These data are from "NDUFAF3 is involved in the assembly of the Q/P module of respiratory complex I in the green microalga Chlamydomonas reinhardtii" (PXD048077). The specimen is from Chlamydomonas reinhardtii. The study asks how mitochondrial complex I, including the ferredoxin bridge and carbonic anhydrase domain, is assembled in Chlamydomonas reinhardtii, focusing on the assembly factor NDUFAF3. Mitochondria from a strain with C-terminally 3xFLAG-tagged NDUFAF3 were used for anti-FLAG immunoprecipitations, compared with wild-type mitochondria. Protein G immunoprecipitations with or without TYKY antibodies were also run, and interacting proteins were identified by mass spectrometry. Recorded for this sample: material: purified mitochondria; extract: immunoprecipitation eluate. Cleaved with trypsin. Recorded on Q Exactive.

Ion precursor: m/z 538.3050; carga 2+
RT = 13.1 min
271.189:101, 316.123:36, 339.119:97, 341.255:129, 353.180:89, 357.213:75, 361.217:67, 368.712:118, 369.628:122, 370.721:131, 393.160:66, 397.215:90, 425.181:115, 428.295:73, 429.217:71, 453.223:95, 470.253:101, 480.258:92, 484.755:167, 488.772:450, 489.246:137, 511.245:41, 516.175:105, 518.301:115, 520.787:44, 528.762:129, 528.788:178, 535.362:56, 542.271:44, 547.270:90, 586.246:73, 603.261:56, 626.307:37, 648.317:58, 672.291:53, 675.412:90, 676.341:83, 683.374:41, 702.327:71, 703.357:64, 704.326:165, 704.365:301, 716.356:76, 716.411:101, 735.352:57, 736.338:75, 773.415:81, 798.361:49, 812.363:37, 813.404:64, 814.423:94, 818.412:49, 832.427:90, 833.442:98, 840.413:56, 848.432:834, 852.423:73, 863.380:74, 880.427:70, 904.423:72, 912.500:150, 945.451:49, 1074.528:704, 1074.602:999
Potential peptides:
1) VKLSTEGVDK 0.99
Modifications: none; Monoisotopic mass: 1074.5921 Da; Matched intensity: 22%; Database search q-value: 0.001; Neutral mass: 1074.595 Da; Residues the ladder does not order: E6-K10
Fragment assignments:
* 341.255 = b3
* 428.295 = b4
* 480.258 = y9-NH3++
* 488.772 = y9++
* 547.270 = y5
* 648.317 = y6
* 735.352 = y7
* 848.432 = y8